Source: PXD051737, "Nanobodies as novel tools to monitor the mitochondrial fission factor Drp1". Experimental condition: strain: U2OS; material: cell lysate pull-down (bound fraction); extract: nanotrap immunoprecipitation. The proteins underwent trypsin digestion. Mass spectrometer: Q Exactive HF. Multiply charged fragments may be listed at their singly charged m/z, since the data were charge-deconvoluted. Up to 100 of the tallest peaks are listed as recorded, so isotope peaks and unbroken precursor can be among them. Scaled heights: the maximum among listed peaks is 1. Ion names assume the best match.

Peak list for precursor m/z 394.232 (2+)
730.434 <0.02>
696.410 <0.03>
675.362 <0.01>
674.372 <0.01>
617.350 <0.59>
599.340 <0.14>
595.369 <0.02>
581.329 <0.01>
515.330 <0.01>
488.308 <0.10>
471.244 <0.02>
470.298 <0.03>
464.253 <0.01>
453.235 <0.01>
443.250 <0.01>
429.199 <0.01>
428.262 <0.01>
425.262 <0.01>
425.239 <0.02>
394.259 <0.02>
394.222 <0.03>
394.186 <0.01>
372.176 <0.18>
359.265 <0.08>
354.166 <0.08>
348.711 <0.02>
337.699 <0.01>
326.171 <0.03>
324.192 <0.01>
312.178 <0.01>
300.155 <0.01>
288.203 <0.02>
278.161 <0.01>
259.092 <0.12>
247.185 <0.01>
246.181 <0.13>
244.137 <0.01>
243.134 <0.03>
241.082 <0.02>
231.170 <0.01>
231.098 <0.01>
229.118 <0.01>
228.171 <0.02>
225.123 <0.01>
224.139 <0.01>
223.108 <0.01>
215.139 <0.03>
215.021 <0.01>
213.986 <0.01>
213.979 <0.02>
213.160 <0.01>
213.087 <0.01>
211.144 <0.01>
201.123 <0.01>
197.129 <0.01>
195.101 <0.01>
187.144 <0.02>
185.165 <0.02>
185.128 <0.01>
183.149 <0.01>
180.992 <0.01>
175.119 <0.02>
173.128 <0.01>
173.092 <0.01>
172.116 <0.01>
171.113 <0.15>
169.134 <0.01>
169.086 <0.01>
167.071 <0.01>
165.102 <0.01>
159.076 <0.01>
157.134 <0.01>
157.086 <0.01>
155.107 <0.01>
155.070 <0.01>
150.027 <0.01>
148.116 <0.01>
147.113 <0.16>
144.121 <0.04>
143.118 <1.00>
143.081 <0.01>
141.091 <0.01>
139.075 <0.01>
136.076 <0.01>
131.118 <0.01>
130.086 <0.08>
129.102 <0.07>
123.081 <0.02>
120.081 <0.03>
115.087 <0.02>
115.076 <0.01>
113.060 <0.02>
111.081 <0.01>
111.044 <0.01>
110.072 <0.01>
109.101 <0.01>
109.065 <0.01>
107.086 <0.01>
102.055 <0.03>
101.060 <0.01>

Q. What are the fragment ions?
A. 147.113 = y1 | 246.181 = y2 | 359.265 = y3 | 488.308 = y4 | 617.350 = y5 | 730.434 = y6 | 171.113 = b2 | 300.155 = b3 | 429.199 = b4 | 129.102 = y1-H2O | 130.086 = y1-NH3 | 228.171 = y2-H2O | 470.298 = y4-H2O | 599.340 = y5-H2O | 143.118 = a2 | 185.165 = int. LV-CO | 213.160 = int. LV | 215.139 = int. LE-CO | 225.123 = int. LE-H2O | 231.098 = int. EE-CO | 241.082 = int. EE-H2O | 243.134 = int. LE | 259.092 = int. EE | 354.166 = int. LEE-H2O | 372.176 = int. LEE | 471.244 = int. EELV | 102.055 = imm(E) | 144.121 = a2 iso1 | 148.116 = y1 iso1 | 172.116 = b2 iso1 | 244.137 = int. LE iso1 | 247.185 = y2 iso1

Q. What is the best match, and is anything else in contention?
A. {"GLEELVK": "high, 99%"}

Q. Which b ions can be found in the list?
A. b2, b3 and b4.

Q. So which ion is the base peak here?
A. That's a2 at m/z 143.118, in other words the first 2 residues (GL), charge 1+, minus CO.